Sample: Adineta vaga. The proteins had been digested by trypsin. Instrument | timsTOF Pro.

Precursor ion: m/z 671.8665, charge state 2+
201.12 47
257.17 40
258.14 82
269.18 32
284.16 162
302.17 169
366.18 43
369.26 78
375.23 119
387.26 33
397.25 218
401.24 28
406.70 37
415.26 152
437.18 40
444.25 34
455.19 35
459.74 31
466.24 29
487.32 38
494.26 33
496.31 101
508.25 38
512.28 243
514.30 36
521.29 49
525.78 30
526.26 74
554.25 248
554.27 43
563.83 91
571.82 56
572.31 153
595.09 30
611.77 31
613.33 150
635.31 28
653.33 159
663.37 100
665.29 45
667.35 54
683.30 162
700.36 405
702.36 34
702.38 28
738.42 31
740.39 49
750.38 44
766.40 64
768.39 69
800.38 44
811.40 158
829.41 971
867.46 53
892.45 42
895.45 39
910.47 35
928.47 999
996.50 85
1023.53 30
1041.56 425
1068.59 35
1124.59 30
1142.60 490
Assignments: 375.23 -> y3 +VEK | 512.28 -> y4 +H | 613.33 -> y5 +T | 700.36 -> y6 +S | 829.41 -> y7 +E | 928.47 -> y8 +V | 1041.56 -> y9 +L | 521.29 -> y9++ | 1142.60 -> y10 +T | 201.12 -> b2 +SI | 302.17 -> b3 +T | 415.26 -> b4 +L | 258.14 -> y2-H2O | 811.40 -> y7-H2O | 406.70 -> y7-NH3++ | 910.47 -> y8-H2O | 1023.53 -> y9-H2O | 1124.59 -> y10-H2O | 284.16 -> b3-H2O | 397.25 -> b4-H2O | 496.31 -> b5-H2O | 387.26 -> a4 | 455.19 -> internal ESTH
Leading candidate: SITLVESTHVEK, probability 99%
Chemical formula: C58H99N15O21
Calculated mass: 1341.7140 Da
Share of listed intensity explained: 68%
Bond coverage: 8 of 11
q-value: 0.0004
Stretches of unproven order: S1-I2, V10-K12